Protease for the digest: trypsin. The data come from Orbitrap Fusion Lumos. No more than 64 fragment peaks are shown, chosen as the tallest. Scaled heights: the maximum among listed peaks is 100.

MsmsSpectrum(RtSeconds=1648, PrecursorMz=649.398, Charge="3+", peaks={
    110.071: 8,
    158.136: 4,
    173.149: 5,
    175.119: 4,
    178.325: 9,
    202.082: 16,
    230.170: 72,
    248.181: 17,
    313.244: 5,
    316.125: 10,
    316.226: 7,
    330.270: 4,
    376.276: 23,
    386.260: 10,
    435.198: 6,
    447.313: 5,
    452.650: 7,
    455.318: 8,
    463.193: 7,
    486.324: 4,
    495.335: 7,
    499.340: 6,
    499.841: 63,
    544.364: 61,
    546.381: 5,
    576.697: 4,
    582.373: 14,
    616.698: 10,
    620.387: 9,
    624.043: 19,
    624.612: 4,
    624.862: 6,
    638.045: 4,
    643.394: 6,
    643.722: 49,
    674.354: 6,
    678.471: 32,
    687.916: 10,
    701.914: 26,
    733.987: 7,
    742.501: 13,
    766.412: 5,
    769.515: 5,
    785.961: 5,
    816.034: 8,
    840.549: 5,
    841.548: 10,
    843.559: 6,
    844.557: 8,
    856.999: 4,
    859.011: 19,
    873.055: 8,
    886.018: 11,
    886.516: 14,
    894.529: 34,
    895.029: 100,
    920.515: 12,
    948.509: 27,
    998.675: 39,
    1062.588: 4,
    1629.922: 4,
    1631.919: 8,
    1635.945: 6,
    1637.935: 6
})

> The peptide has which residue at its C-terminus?
Lysine, written K.

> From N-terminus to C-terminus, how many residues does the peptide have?
A total of 11 residues.

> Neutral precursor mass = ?
Mass (neutral) 1945.172 Da, computed as (m/z − 1.00728) × 3.

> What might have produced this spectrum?
  SNNFQK[TMT6plex]PK[TMT6plex]PAK[TMT6plex] 99%

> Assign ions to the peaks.
202.082 (b2); 230.170 (whole tag); 316.125 (b3); 376.276 (y1); 435.198 (a4); 447.313 (y2); 455.318 (int K[TMT6plex]P); 463.193 (b4); 486.324 (int QK[TMT6plex]); 499.841 (y5^2); 544.364 (y3); 582.373 (y9^3); 620.387 (y10^3); 643.394 (precursor-18^3); 643.722 (precursor-17^3); 678.471 (y6^2); 701.914 (b8^2); 733.987 (y7-17^2); 742.501 (y7^2); 785.961 (b10^2); 816.034 (y8^2); 873.055 (y9^2); 920.515 (a6); 948.509 (b6); 998.675 (y5)